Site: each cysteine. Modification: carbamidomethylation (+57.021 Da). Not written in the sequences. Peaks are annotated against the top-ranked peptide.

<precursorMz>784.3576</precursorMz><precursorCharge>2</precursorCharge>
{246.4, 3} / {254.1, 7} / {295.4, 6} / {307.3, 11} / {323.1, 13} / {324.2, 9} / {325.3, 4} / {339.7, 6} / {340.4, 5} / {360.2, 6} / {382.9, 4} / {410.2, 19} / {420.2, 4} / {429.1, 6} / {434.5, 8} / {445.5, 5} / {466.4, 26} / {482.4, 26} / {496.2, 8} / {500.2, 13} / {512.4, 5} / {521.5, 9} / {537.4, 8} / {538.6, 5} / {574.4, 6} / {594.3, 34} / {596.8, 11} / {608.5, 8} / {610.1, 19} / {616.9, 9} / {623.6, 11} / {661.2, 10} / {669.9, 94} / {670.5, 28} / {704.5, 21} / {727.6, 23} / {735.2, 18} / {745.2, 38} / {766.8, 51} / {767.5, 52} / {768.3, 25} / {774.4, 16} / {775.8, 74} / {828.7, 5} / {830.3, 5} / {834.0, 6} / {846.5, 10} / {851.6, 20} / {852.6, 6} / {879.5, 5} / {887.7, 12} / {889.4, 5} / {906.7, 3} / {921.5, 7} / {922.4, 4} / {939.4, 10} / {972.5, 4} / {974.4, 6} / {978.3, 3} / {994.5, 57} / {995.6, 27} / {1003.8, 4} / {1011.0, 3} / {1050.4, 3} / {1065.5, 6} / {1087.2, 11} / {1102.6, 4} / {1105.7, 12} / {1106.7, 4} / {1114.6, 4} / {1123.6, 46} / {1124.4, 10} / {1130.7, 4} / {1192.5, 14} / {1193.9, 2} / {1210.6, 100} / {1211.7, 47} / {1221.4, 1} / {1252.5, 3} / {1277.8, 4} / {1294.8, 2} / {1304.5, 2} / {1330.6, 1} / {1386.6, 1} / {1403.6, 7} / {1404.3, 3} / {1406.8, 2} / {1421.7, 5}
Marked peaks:
246.4 y2 +VK
420.2 y4 +SS
594.3 y6 +SS
851.6 y8 +EQ
994.5 y9 +E(me)
1123.6 y10 +E
1210.6 y11 +S
669.9 y12++ +K
727.6 y13++ +D
574.4 b5
846.5 b7 +E(me)E
974.4 b8 +Q
1421.7 b13
704.5 y7-H2O
1192.5 y11-H2O
596.8 y11-H2O++
1304.5 b12-H2O
1403.6 b13-H2O
775.8 prec-H2O++
852.6 y8 isotope
995.6 y9 isotope
1124.4 y10 isotope
1211.7 y11 isotope
Match: NDKSEE(me)EQSSSSVK
Match probability: 85%
Chemical formula: C61H102N18O30; Calculated monoisotopic mass: 1566.7009 Da; Explained intensity: 49%; Cleavages seen: 11 of 13; Protein: Heterogeneous nuclear ribonucleoproteins C1/C2 (HNRNPC, P07910); Protein positions: 230-243; Species: Homo sapiens; Observed mass: 1566.701 Da

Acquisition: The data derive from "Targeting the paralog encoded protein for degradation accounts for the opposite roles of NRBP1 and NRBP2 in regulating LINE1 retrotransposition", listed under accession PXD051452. The material is from Homo sapiens. Experimental condition: strain: MCF-7; material: cells; extract: immunoprecipitate, in-gel trypsin digest. The digestion used trypsin. Fragment tolerance: 0.5 m/z.